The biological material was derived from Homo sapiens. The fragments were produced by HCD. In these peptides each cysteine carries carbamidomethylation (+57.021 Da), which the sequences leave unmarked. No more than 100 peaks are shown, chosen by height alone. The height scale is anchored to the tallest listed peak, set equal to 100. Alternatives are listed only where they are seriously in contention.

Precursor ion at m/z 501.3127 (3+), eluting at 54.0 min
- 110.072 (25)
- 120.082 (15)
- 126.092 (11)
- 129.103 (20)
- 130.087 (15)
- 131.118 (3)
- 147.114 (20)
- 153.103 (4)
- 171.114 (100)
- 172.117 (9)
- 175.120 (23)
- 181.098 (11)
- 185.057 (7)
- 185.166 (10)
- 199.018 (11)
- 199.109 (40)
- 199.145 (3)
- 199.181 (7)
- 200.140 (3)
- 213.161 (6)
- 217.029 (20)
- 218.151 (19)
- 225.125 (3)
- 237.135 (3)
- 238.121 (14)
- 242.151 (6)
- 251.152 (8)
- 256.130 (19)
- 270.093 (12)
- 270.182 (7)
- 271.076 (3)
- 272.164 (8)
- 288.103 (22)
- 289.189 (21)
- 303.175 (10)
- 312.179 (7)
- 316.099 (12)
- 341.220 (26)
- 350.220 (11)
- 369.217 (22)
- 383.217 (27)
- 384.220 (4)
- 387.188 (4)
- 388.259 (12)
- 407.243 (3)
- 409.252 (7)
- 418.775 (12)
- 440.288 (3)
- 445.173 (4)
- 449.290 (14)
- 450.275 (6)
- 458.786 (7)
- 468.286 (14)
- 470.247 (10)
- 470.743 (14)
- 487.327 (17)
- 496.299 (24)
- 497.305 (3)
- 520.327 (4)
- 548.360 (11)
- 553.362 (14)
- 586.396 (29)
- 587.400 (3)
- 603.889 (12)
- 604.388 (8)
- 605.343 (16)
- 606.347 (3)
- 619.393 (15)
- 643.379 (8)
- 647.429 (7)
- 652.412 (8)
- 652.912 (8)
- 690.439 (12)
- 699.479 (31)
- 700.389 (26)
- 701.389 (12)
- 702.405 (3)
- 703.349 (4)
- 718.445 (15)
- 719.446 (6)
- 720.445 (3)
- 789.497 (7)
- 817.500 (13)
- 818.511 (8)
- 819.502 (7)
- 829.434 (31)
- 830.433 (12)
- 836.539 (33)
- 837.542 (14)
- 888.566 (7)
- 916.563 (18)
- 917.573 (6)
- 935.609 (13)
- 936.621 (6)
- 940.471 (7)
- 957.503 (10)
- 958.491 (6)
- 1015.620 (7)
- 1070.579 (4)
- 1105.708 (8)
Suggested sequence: PTPTGLVHLVVVAAK
Certainty: 0.99
Chemical formula: C70H120N18O18 | Theoretical neutral mass: 1500.9028 Da | Error: +9.0 ppm | Share of listed intensity explained: 54% | From protein: Uncharacterized protein KIAA2013 (KIAA2013, Q8IYS2) | Order not fixed by the main ion series: P1-T2, G5-L6
Annotation: {"110.072": "imm H", "129.103": "y1-H2O", "130.087": "y1-NH3", "147.114": "y1", "171.114": "a2", "172.117": "a2 isotope", "181.098": "b2-H2O", "199.109": "b2", "200.140": "y2-H2O", "218.151": "y2", "238.121": "internal PTG-H2O", "242.151": "internal VAA", "256.130": "internal PTG", "270.182": "internal GLV", "272.164": "y3-NH3", "289.189": "y3", "341.220": "internal VVAA", "350.220": "internal LVH", "369.217": "internal PTGL", "388.259": "y4", "407.243": "internal GLVH", "418.775": "y8^2", "449.290": "internal VHLV", "468.286": "internal PTGLV", "487.327": "y5", "553.362": "y11^2", "586.396": "y6", "587.400": "y6 isotope", "603.889": "y12^2", "604.388": "y12^2 isotope", "605.343": "internal PTGLVH", "606.347": "internal PTGLVH isotope", "652.412": "y13^2", "652.912": "y13^2 isotope", "699.479": "y7", "836.539": "y8", "837.542": "y8 isotope", "935.609": "y9", "936.621": "y9 isotope", "1105.708": "y11"}